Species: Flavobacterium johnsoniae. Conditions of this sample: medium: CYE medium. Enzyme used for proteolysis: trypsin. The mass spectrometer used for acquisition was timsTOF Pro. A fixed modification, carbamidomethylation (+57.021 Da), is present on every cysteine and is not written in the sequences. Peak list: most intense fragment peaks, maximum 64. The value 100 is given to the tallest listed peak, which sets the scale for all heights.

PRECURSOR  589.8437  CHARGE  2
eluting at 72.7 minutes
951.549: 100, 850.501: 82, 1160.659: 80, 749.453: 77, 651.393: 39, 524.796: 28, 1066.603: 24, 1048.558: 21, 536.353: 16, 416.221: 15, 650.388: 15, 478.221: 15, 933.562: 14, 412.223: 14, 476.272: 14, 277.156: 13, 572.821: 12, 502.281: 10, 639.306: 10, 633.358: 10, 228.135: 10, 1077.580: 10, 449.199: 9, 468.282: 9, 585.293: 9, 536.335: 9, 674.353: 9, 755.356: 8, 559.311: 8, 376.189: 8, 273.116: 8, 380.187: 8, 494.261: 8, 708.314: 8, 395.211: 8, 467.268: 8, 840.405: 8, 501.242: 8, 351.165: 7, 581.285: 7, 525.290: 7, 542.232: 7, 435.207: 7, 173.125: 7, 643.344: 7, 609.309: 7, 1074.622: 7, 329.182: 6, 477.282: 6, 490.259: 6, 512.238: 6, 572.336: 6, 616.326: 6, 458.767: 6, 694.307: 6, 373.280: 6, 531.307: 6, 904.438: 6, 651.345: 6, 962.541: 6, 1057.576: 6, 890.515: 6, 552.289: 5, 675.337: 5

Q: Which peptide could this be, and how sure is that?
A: LNTTVNYILK
Estimated probability: 99%

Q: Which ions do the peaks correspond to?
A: 228.135 is b2, 277.156 is int YI, 329.182 is b3, 373.280 is y3, 412.223 is b4-18, 467.268 is y8-18^2+, 476.272 is y8^2+, 524.796 is y9-17^2+, 536.353 is y4, 633.358 is y5-17, 643.344 is b6, 650.388 is y5, 749.453 is y6, 850.501 is y7, 951.549 is y8, 1048.558 is y9-17

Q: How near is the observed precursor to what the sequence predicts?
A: Since the calculated m/z is 589.8426, the error works out to +1.8 ppm.

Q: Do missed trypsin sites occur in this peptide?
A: Count: 0.